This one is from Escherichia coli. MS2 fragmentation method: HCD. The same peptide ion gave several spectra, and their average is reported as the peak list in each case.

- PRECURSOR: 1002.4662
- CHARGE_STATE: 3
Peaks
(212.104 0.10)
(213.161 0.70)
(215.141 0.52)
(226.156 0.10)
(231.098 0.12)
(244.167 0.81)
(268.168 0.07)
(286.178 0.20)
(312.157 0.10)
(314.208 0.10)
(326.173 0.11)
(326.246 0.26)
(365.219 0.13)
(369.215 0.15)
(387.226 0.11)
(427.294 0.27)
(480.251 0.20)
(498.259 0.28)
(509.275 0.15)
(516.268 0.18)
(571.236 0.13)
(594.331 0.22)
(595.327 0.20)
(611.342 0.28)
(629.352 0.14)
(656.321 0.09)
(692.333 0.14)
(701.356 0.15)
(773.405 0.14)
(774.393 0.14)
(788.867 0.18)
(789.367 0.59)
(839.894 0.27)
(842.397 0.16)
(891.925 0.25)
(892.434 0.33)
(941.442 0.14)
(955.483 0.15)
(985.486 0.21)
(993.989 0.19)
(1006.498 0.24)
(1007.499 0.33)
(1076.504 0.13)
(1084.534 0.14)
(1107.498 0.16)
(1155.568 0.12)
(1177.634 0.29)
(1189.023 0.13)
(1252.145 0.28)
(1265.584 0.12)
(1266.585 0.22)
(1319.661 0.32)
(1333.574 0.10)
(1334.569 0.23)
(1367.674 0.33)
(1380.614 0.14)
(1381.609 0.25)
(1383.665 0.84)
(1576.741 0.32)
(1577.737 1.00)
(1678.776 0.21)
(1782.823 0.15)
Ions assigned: y_2 244.167; y_5 509.275; y_6 656.321; y_7 842.397; y_8 955.483; y_9 1084.534; y_10 1155.568; y_12 1383.665; y_12^2 692.333; y_16 1782.823; y_16^2 891.925; y_20^2 1107.498; y_21^2 1189.023; b_3 286.178; b_4 387.226; b_5 516.268; b_6 629.352; b_25^2 1381.609; y_2-H2O 226.156; y_12-CH4SO 1319.661; b_3-H2O 268.168; b_4-H2O 369.215; b_5-H2O 498.259; b_6-H2O 611.342; b_7-H2O 774.393; y_16^2 iso1 892.434
Peptide call: TALTELYGMENPSSQPMAELWM[Oxidation]GAHPK
Confidence: very high, 98%
PTMs: oxidation on M22; Chemical formula: C131H201N33O42S3; Calculated monoisotopic mass: 3004.3769 Da; Intensity explained: 39%; Bonds covered: 14 of 26; Species: Escherichia coli